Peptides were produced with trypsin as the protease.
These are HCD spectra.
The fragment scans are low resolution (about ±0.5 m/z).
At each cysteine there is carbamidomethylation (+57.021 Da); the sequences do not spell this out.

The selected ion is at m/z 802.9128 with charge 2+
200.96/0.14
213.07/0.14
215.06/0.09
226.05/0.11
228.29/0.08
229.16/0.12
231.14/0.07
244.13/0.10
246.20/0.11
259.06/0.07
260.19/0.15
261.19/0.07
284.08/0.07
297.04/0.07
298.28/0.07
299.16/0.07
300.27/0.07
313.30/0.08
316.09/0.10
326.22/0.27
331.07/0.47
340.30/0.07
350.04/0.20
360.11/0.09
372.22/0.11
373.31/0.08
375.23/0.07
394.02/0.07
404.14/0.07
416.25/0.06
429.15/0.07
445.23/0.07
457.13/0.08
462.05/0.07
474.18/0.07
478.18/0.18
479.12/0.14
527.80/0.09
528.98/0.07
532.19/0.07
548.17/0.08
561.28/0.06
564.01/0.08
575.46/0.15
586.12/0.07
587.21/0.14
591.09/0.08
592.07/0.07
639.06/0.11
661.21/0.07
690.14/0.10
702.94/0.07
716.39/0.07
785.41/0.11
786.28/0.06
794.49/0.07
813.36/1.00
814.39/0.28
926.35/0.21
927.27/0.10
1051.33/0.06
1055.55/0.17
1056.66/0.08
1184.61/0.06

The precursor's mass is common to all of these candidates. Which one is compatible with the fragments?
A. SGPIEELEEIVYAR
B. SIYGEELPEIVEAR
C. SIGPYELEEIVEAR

Option B. The counts of b and y ions that match are 2 for A, 12 for B and 7 for C.

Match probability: 99%
Fragment matches: {"200.96": "b2", "246.20": "y2", "375.23": "y3", "457.13": "y4-NH3", "474.18": "y4", "532.19": "b5-H2O", "587.21": "y5", "661.21": "b6-H2O", "702.94": "y12(2+)", "716.39": "y6", "813.36": "y7", "814.39": "y7+i", "926.35": "y8", "927.27": "y8+i", "1055.55": "y9", "1056.66": "y9+i", "1184.61": "y10"}